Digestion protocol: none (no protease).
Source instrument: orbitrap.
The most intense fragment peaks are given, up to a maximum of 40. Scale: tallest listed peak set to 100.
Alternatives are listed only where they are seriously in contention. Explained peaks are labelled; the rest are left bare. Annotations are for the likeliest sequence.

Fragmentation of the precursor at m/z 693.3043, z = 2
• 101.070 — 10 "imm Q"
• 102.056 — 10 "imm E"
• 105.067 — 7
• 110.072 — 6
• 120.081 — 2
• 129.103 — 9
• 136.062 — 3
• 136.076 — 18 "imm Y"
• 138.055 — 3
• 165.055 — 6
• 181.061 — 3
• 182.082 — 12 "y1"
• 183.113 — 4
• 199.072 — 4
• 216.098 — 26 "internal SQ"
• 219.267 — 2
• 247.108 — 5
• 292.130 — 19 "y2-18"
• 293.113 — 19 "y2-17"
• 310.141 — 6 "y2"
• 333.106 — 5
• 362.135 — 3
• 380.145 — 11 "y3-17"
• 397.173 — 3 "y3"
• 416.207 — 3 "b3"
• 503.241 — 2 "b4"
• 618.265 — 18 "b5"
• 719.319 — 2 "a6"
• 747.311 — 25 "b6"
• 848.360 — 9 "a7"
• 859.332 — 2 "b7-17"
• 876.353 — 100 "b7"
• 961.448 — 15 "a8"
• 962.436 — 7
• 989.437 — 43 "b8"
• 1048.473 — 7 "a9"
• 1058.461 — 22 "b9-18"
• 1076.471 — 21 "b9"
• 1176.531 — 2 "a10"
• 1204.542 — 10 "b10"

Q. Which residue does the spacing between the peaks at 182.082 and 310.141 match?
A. Here the gap is 128.059, a match for glutamine (Q) with its residue mass of 128.059.

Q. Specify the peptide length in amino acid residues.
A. Residues: 11.

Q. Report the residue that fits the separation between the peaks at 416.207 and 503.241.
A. Observed 87.034, residue mass 87.032, matched to serine (S).

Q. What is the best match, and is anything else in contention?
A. RQMSDEELSQY (high)

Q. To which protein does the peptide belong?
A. Phosphatidylinositol 4,5-bisphosphate 3-kinase catalytic subunit beta isoform (PIK3CB, P42338), residues 628 to 638.

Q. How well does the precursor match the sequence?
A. Calc. m/z 693.3037, error +0.8 ppm.

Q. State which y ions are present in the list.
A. y1, y2 and y3.